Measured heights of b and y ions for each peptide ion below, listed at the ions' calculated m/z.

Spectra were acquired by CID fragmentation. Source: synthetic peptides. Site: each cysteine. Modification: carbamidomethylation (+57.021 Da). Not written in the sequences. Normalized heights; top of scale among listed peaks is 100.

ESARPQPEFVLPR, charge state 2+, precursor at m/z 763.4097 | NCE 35
<272.17, 7> = y2
<288.12, 2> = b3
<380.72, 2> = y6++
<385.26, 6> = y3
<429.25, 1> = y7++
<444.22, 19> = b4
<448.22, 2> = b8++
<484.32, 5> = y4
<521.75, 6> = b9++
<541.27, 2> = b5
<541.80, 5> = y9++
<571.29, 5> = b10++
<619.85, 5> = y10++
<627.83, 3> = b11++
<631.39, 51> = y5
<655.37, 8> = y11++
<669.33, 14> = b6
<676.35, 1> = b12++
<698.89, 100> = y12++
<766.38, 1> = b7
<857.49, 39> = y7
<895.43, 34> = b8
<985.55, 5> = y8
<1042.50, 9> = b9
<1082.60, 96> = y9
<1141.56, 19> = b10
<1238.70, 1> = y10
<1254.65, 33> = b11
<1351.70, 7> = b12

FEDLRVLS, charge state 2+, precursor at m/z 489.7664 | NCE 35
<219.13, 7> = y2
<277.12, 40> = b2
<318.20, 2> = y3
<331.17, 1> = b5++
<380.70, 13> = b6++
<392.15, 14> = b3
<437.25, 90> = b7++
<474.30, 10> = y4
<505.23, 3> = b4
<587.39, 14> = y5
<661.33, 14> = b5
<702.41, 100> = y6
<760.40, 33> = b6
<831.46, 6> = y7
<873.48, 16> = b7

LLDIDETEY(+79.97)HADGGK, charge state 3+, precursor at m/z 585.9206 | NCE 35
<227.18, 9> = b2
<261.16, 3> = y3
<342.20, 5> = b3
<414.16, 1> = y7++
<455.29, 2> = b4
<529.20, 2> = y9++
<570.31, 2> = b5
<593.72, 1> = y10++
<651.24, 18> = y11++
<699.36, 2> = b6
<707.78, 9> = y12++
<748.30, 2> = b12++
<765.29, 100> = y13++
<821.84, 9> = y14++
<827.31, 1> = y7

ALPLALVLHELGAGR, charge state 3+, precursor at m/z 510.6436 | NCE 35
<185.13, 4> = b2
<360.20, 6> = y4
<370.20, 3> = y7++
<464.80, 1> = b9++
<476.27, 3> = y9++
<568.33, 3> = y11++
<585.87, 4> = b11++
<624.87, 1> = y12++
<673.40, 100> = y13++
<1057.64, 1> = b10

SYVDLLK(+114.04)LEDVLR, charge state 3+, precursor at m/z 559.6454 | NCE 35
<251.10, 9> = b2
<251.65, 1> = y4++
<288.20, 2> = y2
<350.17, 2> = b3
<372.72, 4> = y6++
<387.27, 2> = y3
<465.20, 1> = b4
<467.26, 2> = b7++
<493.79, 14> = y7++
<502.30, 11> = y4
<523.80, 2> = b8++
<550.33, 4> = y8++
<578.28, 2> = b5
<588.32, 1> = b9++
<606.87, 3> = y9++
<631.34, 9> = y5
<645.83, 1> = b10++
<664.38, 27> = y10++
<691.37, 6> = b6
<713.92, 100> = y11++
<744.43, 6> = y6
<795.45, 1> = y12++
<933.50, 3> = b7

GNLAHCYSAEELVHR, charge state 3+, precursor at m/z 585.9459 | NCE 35
<172.07, 5> = b2
<175.12, 20> = y1
<206.13, 5> = y3++
<262.67, 15> = y4++
<285.16, 18> = b3
<312.18, 40> = y2
<327.14, 18> = b6++
<356.19, 10> = b4
<391.71, 5> = y6++
<408.68, 5> = b7++
<411.25, 77> = y3
<427.23, 12> = y7++
<452.19, 10> = b8++
<470.75, 20> = y8++
<487.71, 18> = b9++
<493.25, 27> = b5
<524.33, 70> = y4
<552.23, 20> = b10++
<616.75, 20> = b11++
<632.29, 27> = y10++
<653.37, 60> = y5
<673.30, 15> = b12++
<700.82, 77> = y11++
<722.83, 15> = b13++
<736.34, 100> = y12++
<782.42, 32> = y6
<791.36, 43> = b14++
<792.88, 35> = y13++
<816.35, 12> = b7
<849.90, 5> = y14++
<853.45, 15> = y7
<903.38, 18> = b8
<940.48, 8> = y8
<974.41, 15> = b9
<1103.55, 10> = y9
<1232.50, 8> = b11
<1345.58, 5> = b12
<1444.65, 2> = b13

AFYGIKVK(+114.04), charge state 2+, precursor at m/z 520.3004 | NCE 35
<219.11, 27> = b2
<261.16, 17> = y1
<360.22, 12> = y2
<382.18, 23> = b3
<411.25, 100> = y6++
<439.20, 17> = b4
<484.78, 8> = y7++
<488.32, 57> = y3
<552.28, 24> = b5
<601.40, 21> = y4
<658.42, 71> = y5
<680.38, 4> = b6
<779.45, 17> = b7
<821.49, 83> = y6

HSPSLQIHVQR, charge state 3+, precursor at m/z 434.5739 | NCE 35
<175.12, 2> = y1
<225.10, 16> = b2
<270.16, 9> = y4++
<303.18, 5> = y2
<325.67, 2> = b6++
<326.70, 4> = y5++
<382.21, 3> = b7++
<390.73, 2> = y6++
<402.25, 13> = y3
<409.18, 2> = b4
<447.27, 2> = y7++
<450.74, 4> = b8++
<490.79, 4> = y8++
<500.27, 2> = b9++
<522.27, 3> = b5
<539.30, 100> = y4
<564.30, 2> = b10++
<582.83, 31> = y10++
<650.33, 6> = b6
<652.39, 8> = y5
<763.41, 4> = b7
<780.45, 2> = y6

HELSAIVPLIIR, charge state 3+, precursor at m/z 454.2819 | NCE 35
<288.20, 1> = y2
<306.22, 100> = y5++
<326.18, 8> = b6++
<355.75, 9> = y6++
<375.71, 79> = b7++
<401.29, 4> = y3
<424.24, 3> = b8++
<480.78, 1> = b9++
<514.37, 2> = y4
<537.32, 3> = b10++
<538.26, 3> = b5
<611.42, 72> = y5
<612.39, 19> = y11++
<651.35, 34> = b6
<710.49, 2> = y6
<750.41, 33> = b7

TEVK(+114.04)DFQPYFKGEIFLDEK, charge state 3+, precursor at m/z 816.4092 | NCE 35
<231.10, 5> = b2
<276.16, 16> = y2
<330.17, 8> = b3
<391.18, 5> = y3
<417.70, 3> = b6++
<481.73, 5> = b7++
<504.27, 5> = y4
<539.79, 11> = y9++
<572.30, 19> = b4
<613.33, 11> = y10++
<651.33, 11> = y5
<685.32, 8> = b10++
<687.33, 19> = b5
<694.86, 11> = y11++
<743.38, 92> = y12++
<749.37, 8> = b11++
<764.42, 14> = y6
<807.41, 35> = y13++
<834.40, 8> = b6
<842.40, 8> = b13++
<880.95, 22> = y14++
<893.46, 8> = y7
<898.95, 8> = b14++
<938.46, 24> = y15++
<950.48, 38> = y8
<962.46, 24> = b7
<972.48, 14> = b15++
<1029.02, 5> = b16++
<1059.51, 100> = b8
<1078.58, 16> = y9
<1086.54, 35> = b17++
<1109.06, 59> = y17++
<1151.06, 8> = b18++
<1222.57, 3> = b9
<1225.65, 8> = y10
<1369.64, 5> = b10
<1485.76, 11> = y12